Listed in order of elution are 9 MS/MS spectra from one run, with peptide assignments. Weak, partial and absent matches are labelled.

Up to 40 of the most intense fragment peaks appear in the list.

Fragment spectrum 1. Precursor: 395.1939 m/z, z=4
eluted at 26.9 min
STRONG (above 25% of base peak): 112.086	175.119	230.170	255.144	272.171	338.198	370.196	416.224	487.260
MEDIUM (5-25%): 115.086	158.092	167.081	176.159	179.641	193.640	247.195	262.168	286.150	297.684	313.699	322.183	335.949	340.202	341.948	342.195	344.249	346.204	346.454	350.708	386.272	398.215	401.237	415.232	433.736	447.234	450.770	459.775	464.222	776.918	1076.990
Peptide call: [TMT6plex]-HRM[Oxidation]S[Phospho]PGVAGSPR at M+1, 99%
Matched peaks:
370.196 → b4-98^2+
416.224 → y4
255.144 → y2-17
175.119 → y1
487.260 → y5
272.171 → y2
112.086 → imm. R-17
230.170 → intact tag
398.215 → y4-18
262.168 → b2^2+
158.092 → y1-17
447.234 → b6-98^2+
322.183 → y7^2+

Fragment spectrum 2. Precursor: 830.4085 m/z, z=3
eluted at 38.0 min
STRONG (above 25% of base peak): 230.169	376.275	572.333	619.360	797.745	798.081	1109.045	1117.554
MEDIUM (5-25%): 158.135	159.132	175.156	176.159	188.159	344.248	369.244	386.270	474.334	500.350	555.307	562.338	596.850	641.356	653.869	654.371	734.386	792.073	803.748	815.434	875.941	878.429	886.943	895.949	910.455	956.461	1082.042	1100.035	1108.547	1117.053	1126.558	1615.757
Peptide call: [TMT6plex]-RADSGEEENT[Phospho]K[TMT6plex]N[Deamidated]GGEK[TMT6plex], 90%
Matched peaks:
230.169 → intact tag
619.360 → y4
798.081 → p-98^3+ M+1
572.333 → b3
797.745 → p-98^3+
376.275 → y1
386.270 → b1
734.386 → y5
641.356 → b4-18
886.943 → b12-98^2+
555.307 → b3-17
910.455 → y13-98^2+
956.461 → b7-18
562.338 → y3

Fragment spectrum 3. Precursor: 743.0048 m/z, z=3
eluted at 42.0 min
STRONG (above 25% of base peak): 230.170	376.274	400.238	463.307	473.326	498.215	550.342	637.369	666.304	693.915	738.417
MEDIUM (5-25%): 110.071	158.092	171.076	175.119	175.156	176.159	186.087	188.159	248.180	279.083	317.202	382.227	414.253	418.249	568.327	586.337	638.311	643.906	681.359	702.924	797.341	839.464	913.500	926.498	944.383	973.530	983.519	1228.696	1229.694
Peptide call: [TMT6plex]-ST[Phospho]PAMM[Oxidation]NGQGSTTSSSK[TMT6plex] at M+1, 85%; [TMT6plex]-S[Phospho]TPAMM[Oxidation]N[Deamidated]GQGSTTSSSK[TMT6plex], 10%
Matched peaks, assuming the first:
400.238 → b2-98
230.170 → intact tag
637.369 → y4
376.274 → y1
666.304 → b4
463.307 → y2
550.342 → y3
498.215 → b2
738.417 → y5
797.341 → b5
839.464 → y6
638.311 → a4
568.327 → b4-98
186.087 → int GQ
317.202 → b1
983.519 → y8
279.083 → int MM[Oxidation]
926.498 → y7
944.383 → b6
158.092 → int GQ-28

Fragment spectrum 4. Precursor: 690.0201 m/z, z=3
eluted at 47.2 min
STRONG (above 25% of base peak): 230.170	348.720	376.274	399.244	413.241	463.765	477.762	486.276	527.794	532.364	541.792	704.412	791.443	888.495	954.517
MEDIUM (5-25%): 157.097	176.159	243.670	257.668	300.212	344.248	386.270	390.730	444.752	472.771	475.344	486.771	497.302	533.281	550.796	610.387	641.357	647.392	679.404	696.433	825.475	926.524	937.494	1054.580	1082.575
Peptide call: [TMT6plex]-RQLS[Phospho]EEQPSGNGVK[TMT6plex] at M+1, 90%; [TMT6plex]-RQLSEEQPS[Phospho]GN[Deamidated]GVK[TMT6plex], 10%
Matched peaks, assuming the first:
532.364 → y3
376.274 → y1
230.170 → intact tag
541.792 → b7-98^2+
348.720 → b4-98^2+
413.241 → b5-98^2+
477.762 → b6-98^2+
954.517 → b6-98
497.302 → b2-17
257.668 → b2^2+
1082.575 → b7-98
386.270 → b1
475.344 → y2
610.387 → b3-17
825.475 → b5-98
157.097 → int GV
696.433 → b4-98

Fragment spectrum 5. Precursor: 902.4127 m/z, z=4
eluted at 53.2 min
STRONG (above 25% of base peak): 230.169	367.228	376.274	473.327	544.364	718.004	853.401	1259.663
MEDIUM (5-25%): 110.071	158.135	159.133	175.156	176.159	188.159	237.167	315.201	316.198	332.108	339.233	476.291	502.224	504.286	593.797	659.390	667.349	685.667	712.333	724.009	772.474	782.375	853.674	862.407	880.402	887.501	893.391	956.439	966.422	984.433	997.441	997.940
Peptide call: [TMT6plex]-HHYDSDEK[TMT6plex]S[Phospho]ET[Phospho]REN[Deamidated]GVTDDLDAPK[TMT6plex], 45%; [TMT6plex]-HHYDSDEK[TMT6plex]S[Phospho]ET[Phospho]RENGVTDDLDAPK[TMT6plex] at M+1, 20%; [TMT6plex]-HHYDSDEK[TMT6plex]S[Phospho]ETRENGVT[Phospho]DDLDAPK[TMT6plex] at M+1, 5%; [TMT6plex]-HHYDS[Phospho]DEK[TMT6plex]S[Phospho]ETRENGVTDDLDAPK[TMT6plex] at M+1, 5%
Matched peaks, assuming the first:
473.327 → y2
230.169 → intact tag
544.364 → y3
376.274 → y1
367.228 → b1
1259.663 → y10
782.375 → b4
659.390 → y4
504.286 → b2
237.167 → y2^2+
966.422 → b6-18
339.233 → a1
772.474 → y5
110.071 → imm. H
956.439 → a6
887.501 → y6
984.433 → b6
476.291 → a2
332.108 → int SDE
667.349 → b3

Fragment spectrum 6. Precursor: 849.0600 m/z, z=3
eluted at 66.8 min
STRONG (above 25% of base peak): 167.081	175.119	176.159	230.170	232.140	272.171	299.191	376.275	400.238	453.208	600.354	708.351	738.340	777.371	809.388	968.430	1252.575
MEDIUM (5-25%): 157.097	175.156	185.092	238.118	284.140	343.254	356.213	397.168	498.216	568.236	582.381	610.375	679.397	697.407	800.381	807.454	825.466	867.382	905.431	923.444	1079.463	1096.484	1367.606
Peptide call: [TMT6plex]-S[Phospho]TPLSQPSAN[Deamidated]GVQTEGLDYDR, 90%
Matched peaks:
230.170 → intact tag
400.238 → b2-98
175.119 → y1
453.208 → y3
738.340 → y6
708.351 → b4
968.430 → y8
167.081 → int PS-18
1252.575 → y11
777.371 → b5-18
397.168 → b1
610.375 → b4-98
905.431 → b6-18
498.216 → b2
185.092 → int PS
157.097 → int GV
825.466 → b6-98
1096.484 → y9
867.382 → y7
1367.606 → y12
568.236 → y4
697.407 → b5-98
923.444 → b6
1079.463 → y9-17

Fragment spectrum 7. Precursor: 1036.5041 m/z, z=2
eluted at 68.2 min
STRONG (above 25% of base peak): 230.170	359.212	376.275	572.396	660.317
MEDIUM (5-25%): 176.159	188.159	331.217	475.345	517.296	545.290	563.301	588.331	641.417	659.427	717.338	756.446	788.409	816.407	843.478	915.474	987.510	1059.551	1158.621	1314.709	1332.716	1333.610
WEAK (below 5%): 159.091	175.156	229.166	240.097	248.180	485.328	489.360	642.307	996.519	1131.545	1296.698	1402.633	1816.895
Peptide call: [TMT6plex]-EWN[Deamidated]GVVS[Phospho]ESDSPVK[TMT6plex], 90%
Matched peaks:
660.317 → b3
230.170 → intact tag
376.275 → y1
359.212 → b1
572.396 → y3
545.290 → b2
331.217 → a1
1314.709 → y11-98
641.417 → y4-18
717.338 → b4
816.407 → b5
788.409 → a5
1059.551 → y8-98
517.296 → a2
915.474 → b6
659.427 → y4
987.510 → p-98^2+
843.478 → y6-18
1158.621 → y9-98
756.446 → y5-18
475.345 → y2
642.307 → b3-18
159.091 → imm. W
1402.633 → b11-98

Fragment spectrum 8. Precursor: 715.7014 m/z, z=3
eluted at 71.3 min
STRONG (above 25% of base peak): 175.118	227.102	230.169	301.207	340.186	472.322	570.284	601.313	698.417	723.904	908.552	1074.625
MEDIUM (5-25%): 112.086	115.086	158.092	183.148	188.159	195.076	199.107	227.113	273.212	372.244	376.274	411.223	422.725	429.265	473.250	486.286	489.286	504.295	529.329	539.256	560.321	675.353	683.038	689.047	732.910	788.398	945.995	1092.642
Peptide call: [TMT6plex]-AAGGN[Deamidated]S[Phospho]REPSPLPELALR, 90%
Matched peaks:
601.313 → b5
230.169 → intact tag
908.552 → y8
175.118 → y1
698.417 → y6
723.904 → y13-98^2+
1074.625 → y10-18
570.284 → b10-98^2+
472.322 → y4
227.102 → int EP
301.207 → b1
340.186 → int LPE
683.038 → p-98^3+
429.265 → b3
1092.642 → y10
273.212 → a1
199.107 → int EP-28
675.353 → b12-98^2+
486.286 → b4
112.086 → imm. R-17
372.244 → b2
411.223 → int PELA
788.398 → b14-98^2+
158.092 → y1-17
489.286 → y9-18^2+

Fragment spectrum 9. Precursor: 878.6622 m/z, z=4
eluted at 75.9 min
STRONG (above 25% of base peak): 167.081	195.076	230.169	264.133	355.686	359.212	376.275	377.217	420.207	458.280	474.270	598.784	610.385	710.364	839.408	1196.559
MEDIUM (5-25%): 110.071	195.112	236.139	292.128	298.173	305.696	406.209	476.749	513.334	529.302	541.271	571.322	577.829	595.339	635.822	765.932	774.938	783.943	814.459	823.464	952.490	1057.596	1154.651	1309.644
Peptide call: [TMT6plex]-EVHDELEDLPS[Phospho]PPPPLS[Phospho]PPPTTS[Phospho]PHK[TMT6plex], 70%; [TMT6plex]-EVHDELEDLPS[Phospho]PPPPLS[Phospho]PPPTT[Phospho]SPHK[TMT6plex], 10%; [TMT6plex]-EVHDELEDLPS[Phospho]PPPPLS[Phospho]PPPT[Phospho]TSPHK[TMT6plex], 10%
Matched peaks, assuming the first:
1196.559 → b8
598.784 → b8^2+
420.207 → b5^2+
710.364 → b4
610.385 → y3
355.686 → b4^2+
376.275 → y1
230.169 → intact tag
458.280 → b2
839.408 → b5
359.212 → b1
476.749 → b6^2+
595.339 → b3
1309.644 → b9
513.334 → y2
541.271 → b7^2+
298.173 → b3^2+
110.071 → imm. H
195.112 → int PP
635.822 → y9^2+
952.490 → b6
305.696 → y3^2+

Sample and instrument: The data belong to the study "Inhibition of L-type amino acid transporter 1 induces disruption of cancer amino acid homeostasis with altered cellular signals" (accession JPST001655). The sample derives from Homo sapiens. Phosphoproteomics of three human biliary tract cancer cell lines treated briefly with the LAT1 inhibitor JPH203 versus untreated controls. Cells were treated for 15 or 30 minutes to find immediate phosphorylation signaling changes. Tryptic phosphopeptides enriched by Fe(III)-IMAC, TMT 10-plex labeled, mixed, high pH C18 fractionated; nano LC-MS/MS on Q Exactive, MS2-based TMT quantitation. The sample: material: biliary tract cancer cells; strain: KKU-055; time: 30 min; extract: Fe(III)-IMAC phosphopeptide enrichment. Enzyme used for proteolysis: trypsin. The instrument was Q Exactive.